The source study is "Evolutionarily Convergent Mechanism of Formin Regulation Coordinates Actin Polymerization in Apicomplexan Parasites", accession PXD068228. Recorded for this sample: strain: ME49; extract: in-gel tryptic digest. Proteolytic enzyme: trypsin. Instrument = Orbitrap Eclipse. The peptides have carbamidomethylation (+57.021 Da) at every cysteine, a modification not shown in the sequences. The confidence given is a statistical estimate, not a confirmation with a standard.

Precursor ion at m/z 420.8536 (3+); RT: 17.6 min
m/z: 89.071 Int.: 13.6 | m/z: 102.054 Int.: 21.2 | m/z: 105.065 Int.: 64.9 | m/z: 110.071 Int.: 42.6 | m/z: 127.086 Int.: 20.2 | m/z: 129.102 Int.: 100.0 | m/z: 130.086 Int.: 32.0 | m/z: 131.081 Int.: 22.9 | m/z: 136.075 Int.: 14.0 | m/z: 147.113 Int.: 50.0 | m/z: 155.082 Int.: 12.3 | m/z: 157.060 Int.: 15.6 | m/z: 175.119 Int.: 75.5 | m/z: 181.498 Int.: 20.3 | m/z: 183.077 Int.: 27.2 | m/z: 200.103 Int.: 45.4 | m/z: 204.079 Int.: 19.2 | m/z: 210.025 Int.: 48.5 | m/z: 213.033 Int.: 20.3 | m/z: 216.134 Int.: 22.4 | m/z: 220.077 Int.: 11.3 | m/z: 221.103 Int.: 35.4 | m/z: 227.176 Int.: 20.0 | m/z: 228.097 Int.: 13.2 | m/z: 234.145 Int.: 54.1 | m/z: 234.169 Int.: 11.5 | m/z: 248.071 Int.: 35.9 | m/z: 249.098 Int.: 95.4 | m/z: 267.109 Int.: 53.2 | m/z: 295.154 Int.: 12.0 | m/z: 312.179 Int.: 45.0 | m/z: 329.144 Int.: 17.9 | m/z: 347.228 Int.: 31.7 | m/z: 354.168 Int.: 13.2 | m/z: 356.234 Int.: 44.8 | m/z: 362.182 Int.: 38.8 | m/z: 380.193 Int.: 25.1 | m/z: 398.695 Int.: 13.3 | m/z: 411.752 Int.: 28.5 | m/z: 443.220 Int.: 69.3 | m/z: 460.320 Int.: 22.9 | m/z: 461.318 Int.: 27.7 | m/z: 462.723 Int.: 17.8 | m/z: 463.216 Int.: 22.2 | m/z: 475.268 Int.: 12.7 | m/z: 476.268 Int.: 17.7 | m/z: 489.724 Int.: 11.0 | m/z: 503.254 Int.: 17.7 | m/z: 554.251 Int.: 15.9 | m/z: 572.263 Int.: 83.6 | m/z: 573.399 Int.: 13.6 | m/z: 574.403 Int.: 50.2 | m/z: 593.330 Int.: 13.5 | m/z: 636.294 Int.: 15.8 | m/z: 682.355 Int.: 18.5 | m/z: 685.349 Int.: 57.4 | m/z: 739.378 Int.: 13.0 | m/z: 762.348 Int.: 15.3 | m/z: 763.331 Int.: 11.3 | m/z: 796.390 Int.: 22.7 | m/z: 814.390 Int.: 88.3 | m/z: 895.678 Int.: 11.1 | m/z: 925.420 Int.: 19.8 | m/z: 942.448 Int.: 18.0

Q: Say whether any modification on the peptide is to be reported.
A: No, nothing to report.

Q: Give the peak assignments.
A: y1 175.12, y2 312.18, y3 443.22, y4 572.26, y5 685.35, y6 814.39, y7 942.45, b2 248.07, y2-NH3 295.15, y4-H2O 554.25, y6-H2O++ 398.70, y7-NH3 925.42, y7-H2O++ 462.72, y7-NH3++ 463.22, a2 220.08, int AQE 329.14, Imm-E 102.05, Imm-H 110.07

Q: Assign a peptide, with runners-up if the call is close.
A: SCAQELEMHR, probability 99%

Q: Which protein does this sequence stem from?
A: Arginine decarboxylase (TGME49_280700, A0A125YK43), residues 938 to 947.

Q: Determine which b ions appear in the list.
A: b2.

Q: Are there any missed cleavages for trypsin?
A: Missed sites: 0.

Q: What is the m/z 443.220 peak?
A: The identity of the m/z 443.220 peak is y3: the last 3 residues (MHR), charge 1+.